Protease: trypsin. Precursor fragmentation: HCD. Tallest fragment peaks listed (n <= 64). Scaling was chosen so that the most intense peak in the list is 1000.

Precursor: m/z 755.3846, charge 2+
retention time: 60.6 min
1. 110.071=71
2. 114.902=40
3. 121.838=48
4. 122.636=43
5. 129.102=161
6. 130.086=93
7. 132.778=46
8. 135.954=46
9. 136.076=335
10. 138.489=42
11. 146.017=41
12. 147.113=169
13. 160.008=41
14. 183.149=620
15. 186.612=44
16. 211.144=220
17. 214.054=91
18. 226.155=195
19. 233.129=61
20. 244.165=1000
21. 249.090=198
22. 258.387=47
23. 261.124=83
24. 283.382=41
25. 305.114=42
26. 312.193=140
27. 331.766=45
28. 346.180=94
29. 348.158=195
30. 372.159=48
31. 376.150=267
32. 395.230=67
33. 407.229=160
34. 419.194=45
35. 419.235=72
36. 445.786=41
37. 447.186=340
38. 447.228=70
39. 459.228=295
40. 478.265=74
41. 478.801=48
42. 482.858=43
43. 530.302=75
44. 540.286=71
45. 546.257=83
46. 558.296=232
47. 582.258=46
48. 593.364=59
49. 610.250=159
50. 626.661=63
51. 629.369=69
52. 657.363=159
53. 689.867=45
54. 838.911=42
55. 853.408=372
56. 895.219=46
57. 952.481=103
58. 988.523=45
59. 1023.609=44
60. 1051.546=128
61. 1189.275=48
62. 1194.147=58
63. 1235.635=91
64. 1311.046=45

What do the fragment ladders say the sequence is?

The neutral mass is 1508.755 Da for the 2+ precursor at m/z 755.3846.

y ions read from the C-terminal end; the starting point is water plus a proton (19.018):
y1 147.113: +128.095 = K
y2 244.165: +97.052 = P
y3 407.229: +163.064 = Y
y4 478.265: +71.036 = A
y ion 853.408: +375.143 = residues not identified by this step
y ion 952.481: +99.073 = V
y ion 1051.546: +99.065 = V
Intact peptide (MH+) less the final y ion: 458.22 = residues not identified by this step

b ladder as read from the N-terminus, with a proton (1.007) as the base:
b2 211.144: +210.137 = a gap that fits L/I + P (order open)
b3 312.193: +101.049 = T
b4 459.228: +147.035 = M(+15.99)
b5 558.296: +99.068 = V
b6 657.363: +99.067 = V

So far the sequence reads [gap 210.137]TM[Oxidation]VV[gap 375.143]AYPK, with masses in place of the unread parts.

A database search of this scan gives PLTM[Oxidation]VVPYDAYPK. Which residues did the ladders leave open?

Gap 210.137 -> PL (210.137)
Gap 375.143 -> PYD (375.143)
Total: 1508.759 Da calculated, 1508.755 Da from the precursor.

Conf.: 99%
Matched peaks: y1 at 147.113 | y2 at 244.165 | y3 at 407.229 | y4 at 478.265 | y7 at 853.408 | y8 at 952.481 | y9 at 1051.546 | b2 at 211.144 | b3 at 312.193 | b4 at 459.228 | b5 at 558.296 | b6 at 657.363 | y1-H2O at 129.102 | y1-NH3 at 130.086 | y2-H2O at 226.155 | y11-CH4SO at 1235.635 | b4-CH4SO at 395.230 | b5-H2O at 540.286 | b6-CH4SO at 593.364 | a2 at 183.149 | a5 at 530.302 | a6 at 629.369 | internal PY-CO at 233.129 | internal TM[Oxidation] at 249.090 | internal PY at 261.124 | internal M[Oxidation]VV at 346.180 | internal TM[Oxidation]V at 348.158 | internal PYD at 376.150 | internal PYDA at 447.186 | internal TM[Oxidation]VV at 447.228 | internal PYDAY at 610.250 | Imm-Y at 136.076